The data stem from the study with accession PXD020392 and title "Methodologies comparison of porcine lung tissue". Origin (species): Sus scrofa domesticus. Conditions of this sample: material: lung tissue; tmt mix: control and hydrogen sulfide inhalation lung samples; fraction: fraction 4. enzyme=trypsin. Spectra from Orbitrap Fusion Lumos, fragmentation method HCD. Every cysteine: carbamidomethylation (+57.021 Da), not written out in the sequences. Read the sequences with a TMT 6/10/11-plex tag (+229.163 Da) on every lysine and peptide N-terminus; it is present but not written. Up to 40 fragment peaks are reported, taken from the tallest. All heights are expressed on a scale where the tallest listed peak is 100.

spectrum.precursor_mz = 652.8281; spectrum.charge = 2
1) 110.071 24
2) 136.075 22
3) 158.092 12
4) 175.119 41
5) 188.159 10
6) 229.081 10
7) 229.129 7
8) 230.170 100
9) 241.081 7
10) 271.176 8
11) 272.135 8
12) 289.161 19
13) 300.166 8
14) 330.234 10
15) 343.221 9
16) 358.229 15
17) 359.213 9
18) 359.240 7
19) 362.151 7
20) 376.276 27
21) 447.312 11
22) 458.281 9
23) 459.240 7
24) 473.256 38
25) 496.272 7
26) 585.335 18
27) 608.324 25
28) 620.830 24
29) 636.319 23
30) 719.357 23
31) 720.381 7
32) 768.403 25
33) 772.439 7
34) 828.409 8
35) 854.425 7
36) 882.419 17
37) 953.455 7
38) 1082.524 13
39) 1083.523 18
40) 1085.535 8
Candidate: QDYM[Oxidation]YALR 0.98
Theoretical neutral mass: 1303.6434 Da
Error: -1.3 ppm
Share of listed intensity explained: 60%
From protein: NADH dehydrogenase [ubiquinone] 1 subunit C2 (NDUFC2, A0A4X1UCN9)
Location: 81-88
Neutral mass: 1303.642 Da
Residues the ladder does not order: M4-Y5, A6-L7
Fragment assignments: 230.17 is intact tag; 175.12 is y1; 473.26 is b2; 768.40 is y6-CH4SO; 608.32 is a3; 620.83 is prec-CH4SO²⁺; 719.36 is b4-CH4SO; 636.32 is b3; 136.08 is Imm-Y; 882.42 is b5-CH4SO; 358.23 is b1; 158.09 is y1-NH3; 330.23 is a1; 271.18 is y2-NH3; 359.24 is y3; 953.46 is b6-CH4SO